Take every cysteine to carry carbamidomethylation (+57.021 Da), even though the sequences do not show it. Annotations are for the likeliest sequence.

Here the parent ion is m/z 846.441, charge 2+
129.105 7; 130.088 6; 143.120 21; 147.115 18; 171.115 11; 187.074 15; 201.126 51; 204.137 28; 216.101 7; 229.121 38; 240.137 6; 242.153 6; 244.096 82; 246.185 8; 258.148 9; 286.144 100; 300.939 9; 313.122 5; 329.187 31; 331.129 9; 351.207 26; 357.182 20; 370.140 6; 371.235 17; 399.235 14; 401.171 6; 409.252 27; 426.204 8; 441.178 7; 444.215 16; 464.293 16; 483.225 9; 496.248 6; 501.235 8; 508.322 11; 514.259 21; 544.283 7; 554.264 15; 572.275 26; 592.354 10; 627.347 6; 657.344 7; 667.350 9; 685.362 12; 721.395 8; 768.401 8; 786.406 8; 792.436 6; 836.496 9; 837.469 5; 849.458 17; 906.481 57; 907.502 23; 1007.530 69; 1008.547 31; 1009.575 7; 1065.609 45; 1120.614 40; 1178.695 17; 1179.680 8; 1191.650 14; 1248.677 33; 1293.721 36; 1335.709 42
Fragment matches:
y1 147.115
y2 204.137
y3 351.207
y4 464.293
y5 592.354
y6 721.395
y7 792.436
y8 849.458
y9 906.481
y10 1007.530
y11 1120.614
y12 1191.650
y13 1248.677
y14 1335.709
b2 187.074
b3 244.096
b4 357.182
b5 444.215
b6 501.235
b7 572.275
b8 685.362
b9 786.406
y1-H2O 129.105
y1-NH3 130.088
b5-H2O 426.204
b6-H2O 483.225
b7-H2O 554.264
b8-H2O 667.350
b9-H2O 768.401
a3 216.101
a4 329.187
a7 544.283
internal-GL-CO 143.120
internal-GL 171.115
internal-LS 201.126
internal-GLS-H2O 240.137
internal-QL 242.153
internal-GLS 258.148
Proposed sequence: DAGLSGALTGGAEQLFGK
Chance of being right: 0.90
Mods: none; Bonds covered: 16 of 17; Protein match: Protein-export membrane protein SecG (secG, A0A1D2JW73); Location: 27-44; Measured neutral mass: 1690.867 Da

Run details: Experimental condition: material: bacterial cells; medium: meat simulation medium; time: exponential growth phase. Peptides were produced with trypsin as the protease. These are HCD spectra acquired on Q Exactive HF-X.